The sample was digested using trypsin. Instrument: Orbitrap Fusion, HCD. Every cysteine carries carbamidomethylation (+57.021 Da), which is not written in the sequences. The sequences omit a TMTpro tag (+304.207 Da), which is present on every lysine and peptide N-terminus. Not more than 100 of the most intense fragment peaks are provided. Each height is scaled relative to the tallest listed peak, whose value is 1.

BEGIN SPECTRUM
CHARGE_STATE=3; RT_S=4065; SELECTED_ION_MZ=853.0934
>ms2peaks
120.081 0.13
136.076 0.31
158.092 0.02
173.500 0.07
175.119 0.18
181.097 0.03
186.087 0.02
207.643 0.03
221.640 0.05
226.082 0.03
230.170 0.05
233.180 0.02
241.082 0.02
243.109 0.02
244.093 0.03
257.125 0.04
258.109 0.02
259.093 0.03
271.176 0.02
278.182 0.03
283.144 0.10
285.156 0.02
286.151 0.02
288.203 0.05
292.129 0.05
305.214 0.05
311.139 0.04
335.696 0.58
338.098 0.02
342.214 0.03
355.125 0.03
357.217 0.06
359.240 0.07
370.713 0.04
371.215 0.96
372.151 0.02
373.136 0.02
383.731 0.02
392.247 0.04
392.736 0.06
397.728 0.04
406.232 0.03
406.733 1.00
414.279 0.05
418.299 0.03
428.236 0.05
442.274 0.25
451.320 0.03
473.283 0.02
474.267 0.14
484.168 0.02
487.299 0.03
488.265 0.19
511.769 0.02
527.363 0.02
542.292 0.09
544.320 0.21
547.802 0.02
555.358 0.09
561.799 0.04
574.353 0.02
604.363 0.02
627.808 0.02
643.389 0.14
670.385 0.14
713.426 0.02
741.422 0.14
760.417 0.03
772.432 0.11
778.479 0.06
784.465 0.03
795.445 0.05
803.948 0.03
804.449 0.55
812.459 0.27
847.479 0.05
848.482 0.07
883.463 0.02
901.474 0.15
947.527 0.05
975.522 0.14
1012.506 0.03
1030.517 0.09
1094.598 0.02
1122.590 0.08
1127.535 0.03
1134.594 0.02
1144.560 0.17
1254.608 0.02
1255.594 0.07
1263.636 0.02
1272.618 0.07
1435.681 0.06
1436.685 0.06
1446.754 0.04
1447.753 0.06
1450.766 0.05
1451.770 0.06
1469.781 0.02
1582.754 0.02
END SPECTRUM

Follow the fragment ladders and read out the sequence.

Given a precursor m/z of 853.0934 and a charge of 3+, the neutral mass equals 2556.258 Da.

Reading the y ions from the C-terminus, with water plus a proton (19.018) as the start:
y1 175.119: +156.101 = R
y2 288.203: +113.084 = L/I
y3 359.240: +71.037 = A
y4 487.299: +128.059 = Q
y5 544.320: +57.021 = G
y6 643.389: +99.069 = V
y7 772.432: +129.043 = E
y8 901.474: +129.042 = E
y9 1030.517: +129.043 = E
y10 1144.560: +114.043 = N
y11 1272.618: +128.058 = Q
y12 1435.681: +163.063 = Y
y13 1582.754: +147.073 = F
Remaining mass between the last y ion and MH+: 974.51 = a gap, left open

b series from the N-terminal end, starting value H+ (1.007):
b1 442.274: +441.267 = H with the terminal +304.21
b2 555.358: +113.084 = L/I
b3 670.385: +115.027 = D
b4 741.422: +71.037 = A
b5 812.459: +71.037 = A
b6 975.522: +163.063 = Y
b7 1122.590: +147.068 = F

The peptide that matches is HIDAAYFYQNEEEVGQALR, with a calculated mass of 2556.257 Da. The ladders do not distinguish L from I.

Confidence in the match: 99%
Assignments:
| m/z | ion |
|---|---|
| 175.119 | y_1 |
| 288.203 | y_2 |
| 359.240 | y_3 |
| 487.299 | y_4 |
| 544.320 | y_5 |
| 643.389 | y_6 |
| 772.432 | y_7 |
| 901.474 | y_8 |
| 1030.517 | y_9 |
| 1144.560 | y_10 |
| 1272.618 | y_11 |
| 1435.681 | y_12 |
| 1582.754 | y_13 |
| 442.274 | b_1 |
| 221.640 | b_1 2+ |
| 555.358 | b_2 |
| 278.182 | b_2 2+ |
| 670.385 | b_3 |
| 335.696 | b_3 2+ |
| 741.422 | b_4 |
| 371.215 | b_4 2+ |
| 812.459 | b_5 |
| 406.733 | b_5 2+ |
| 975.522 | b_6 |
| 488.265 | b_6 2+ |
| 1122.590 | b_7 |
| 561.799 | b_7 2+ |
| 158.092 | y_1-NH3 |
| 271.176 | y_2-NH3 |
| 342.214 | y_3-NH3 |
| 883.463 | y_8-H2O |
| 1012.506 | y_9-H2O |
| 1127.535 | y_10-NH3 |
| 1254.608 | y_11-H2O |
| 1255.594 | y_11-NH3 |
| 627.808 | y_11-H2O 2+ |
| 397.728 | b_5-H2O 2+ |
| 414.279 | a_1 |
| 527.363 | a_2 |
| 713.426 | a_4 |
| 784.465 | a_5 |
| 947.527 | a_6 |
| 1094.598 | a_7 |
| 186.087 | internal GQ |
| 226.082 | internal NE-H2O |
| 241.082 | internal EE-H2O |
| 243.109 | internal QN |
| 244.093 | internal NE |
| 257.125 | internal GQA |
| 258.109 | internal DAA |
| 259.093 | internal EE |
| 283.144 | internal YF-CO |
| 285.156 | internal VGQ |
| 292.129 | internal YQ |
| 311.139 | internal YF |
| 355.125 | internal NEE-H2O |
| 372.151 | internal QNE |
| 373.136 | internal NEE |
| 120.081 | imm F |
| 136.076 | imm Y |
| 305.214 | whole tag |
| 1436.685 | y_12 iso1 |